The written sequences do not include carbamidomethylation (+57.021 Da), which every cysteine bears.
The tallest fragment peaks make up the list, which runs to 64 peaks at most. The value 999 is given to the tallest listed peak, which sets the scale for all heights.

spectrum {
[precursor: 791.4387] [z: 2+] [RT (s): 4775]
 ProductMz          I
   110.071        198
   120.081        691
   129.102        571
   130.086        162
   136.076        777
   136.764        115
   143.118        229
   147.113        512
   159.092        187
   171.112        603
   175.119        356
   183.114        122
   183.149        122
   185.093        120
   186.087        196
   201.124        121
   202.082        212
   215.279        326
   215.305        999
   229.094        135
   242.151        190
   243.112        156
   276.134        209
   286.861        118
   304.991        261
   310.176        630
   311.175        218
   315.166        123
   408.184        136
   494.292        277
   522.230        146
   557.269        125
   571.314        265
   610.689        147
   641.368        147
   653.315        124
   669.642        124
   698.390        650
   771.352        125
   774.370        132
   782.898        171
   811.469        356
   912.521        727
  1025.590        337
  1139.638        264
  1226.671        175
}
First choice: LGANSNLTIGFAIYK
Confidence: 99%
Molecular formula: C73H116N18O21
Calculated mass: 1580.8562 Da
Cleavages seen: 12 of 14
Precursor neutral mass: 1580.863 Da
Fragment ions: y1 +K = 147.113, y2 +Y = 310.176, y4 +AI = 494.292, y5 +F = 641.368, y6 +G = 698.390, y7 +I = 811.469, y8 +T = 912.521, y9 +L = 1025.590, y10 +N = 1139.638, y11 +S = 1226.671, b2 +LG = 171.112, b3 +A = 242.151, b6 +NSN = 557.269, y1-H2O = 129.102, y1-NH3 = 130.086, b7-NH3 = 653.315, a2 = 143.118, internal-AN = 186.087, internal-NS = 202.082, internal-GFA = 276.134, internal-SNL = 315.166, immonium F = 120.081, immonium Y = 136.076

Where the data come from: The protease here was trypsin. MS2 spectra: HCD, acquired on Q Exactive HF-X.